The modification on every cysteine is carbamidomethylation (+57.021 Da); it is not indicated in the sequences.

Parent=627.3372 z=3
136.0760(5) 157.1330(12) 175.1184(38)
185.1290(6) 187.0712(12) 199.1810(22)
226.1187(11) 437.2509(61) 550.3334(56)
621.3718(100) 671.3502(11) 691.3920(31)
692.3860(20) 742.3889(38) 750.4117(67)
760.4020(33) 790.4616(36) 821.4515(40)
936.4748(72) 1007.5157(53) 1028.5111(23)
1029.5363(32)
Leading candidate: ENKFGIAIADAEAIYVR
Certainty: firm
PTMs: none | Chemical formula: C85H134N22O26 | Bonds covered: 9 of 16 | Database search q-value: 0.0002 | From protein: Diaminopimelate decarboxylase (lysA-II, Q88CF4) | Observed mass: 1878.990 Da
Interpreted peaks:
136.0760(5) [imm. Y] 157.1330(12) [int. IA-CO] 175.1184(38) [y1]
185.1290(6) [int. IA] 187.0712(12) [int. AD] 199.1810(22) [unassigned]
226.1187(11) [unassigned] 437.2509(61) [y3] 550.3334(56) [y4]
621.3718(100) [y5] 671.3502(11) [b6-H2O] 691.3920(31) [unassigned]
692.3860(20) [unassigned] 742.3889(38) [b7-H2O] 750.4117(67) [y6]
760.4020(33) [b7] 790.4616(36) [unassigned] 821.4515(40) [y7]
936.4748(72) [y8] 1007.5157(53) [y9] 1028.5111(23) [unassigned]
1029.5363(32) [unassigned]

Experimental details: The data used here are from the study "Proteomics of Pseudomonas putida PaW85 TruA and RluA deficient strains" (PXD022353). Sample species: Pseudomonas putida KT2440. Recorded for this sample: strain: PaW85 (KT2440 isogenic); material: whole cells; genotype: truA deletion; medium: M9 glucose + casamino acids; time: mid-log phase. Peptides were generated by digestion with trypsin. The instrument was LTQ Orbitrap XL.